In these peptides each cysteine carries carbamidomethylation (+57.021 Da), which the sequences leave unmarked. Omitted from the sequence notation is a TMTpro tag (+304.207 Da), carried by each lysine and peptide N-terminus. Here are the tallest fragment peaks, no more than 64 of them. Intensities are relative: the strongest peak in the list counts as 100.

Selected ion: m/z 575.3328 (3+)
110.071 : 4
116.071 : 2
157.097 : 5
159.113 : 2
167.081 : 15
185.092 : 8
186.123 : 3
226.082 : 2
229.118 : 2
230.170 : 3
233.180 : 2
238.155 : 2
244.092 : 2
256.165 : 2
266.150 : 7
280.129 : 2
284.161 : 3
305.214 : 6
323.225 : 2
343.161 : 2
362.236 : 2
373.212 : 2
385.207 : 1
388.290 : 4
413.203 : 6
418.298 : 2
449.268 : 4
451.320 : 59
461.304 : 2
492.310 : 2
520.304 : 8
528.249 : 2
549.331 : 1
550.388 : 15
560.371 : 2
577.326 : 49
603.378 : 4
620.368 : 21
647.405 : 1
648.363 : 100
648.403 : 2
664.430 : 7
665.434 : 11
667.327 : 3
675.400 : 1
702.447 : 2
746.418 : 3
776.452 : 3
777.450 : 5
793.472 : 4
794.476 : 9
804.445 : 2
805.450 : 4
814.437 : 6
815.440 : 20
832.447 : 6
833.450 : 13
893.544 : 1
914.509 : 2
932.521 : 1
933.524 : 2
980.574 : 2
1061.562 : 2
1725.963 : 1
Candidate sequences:
1. GSAGAPSVENVK (prob. 99%)
Chemical formula: C62[13C]14H128N16[15N]4O24
Monoisotopic mass: 1722.9761 Da
Precursor error: +0.2 ppm
Measured neutral mass: 1722.977 Da
Marked peaks:
648.363	b5
451.320	y1
577.326	b4
620.368	a5
550.388	y2
167.081	int(PS-H2O)
520.304	b3
185.092	int(PS)
664.430	y3
266.150	int(PSV-H2O)
814.437	b7-H2O
413.203	int(PSVE)
305.214	intact tag
832.447	b7
157.097	int(PS-CO)
449.268	b2
793.472	y4
284.161	int(PSV)
776.452	y4-NH3
229.118	int(VE)
226.082	int(EN-H2O)
362.236	b1
244.092	int(EN)
492.310	a3
343.161	int(VEN)
647.405	y3-NH3
549.331	a4

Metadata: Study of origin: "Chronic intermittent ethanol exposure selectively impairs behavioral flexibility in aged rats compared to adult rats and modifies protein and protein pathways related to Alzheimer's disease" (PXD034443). Biological source: Rattus norvegicus. The protease here was trypsin. Data acquired on Q Exactive HF.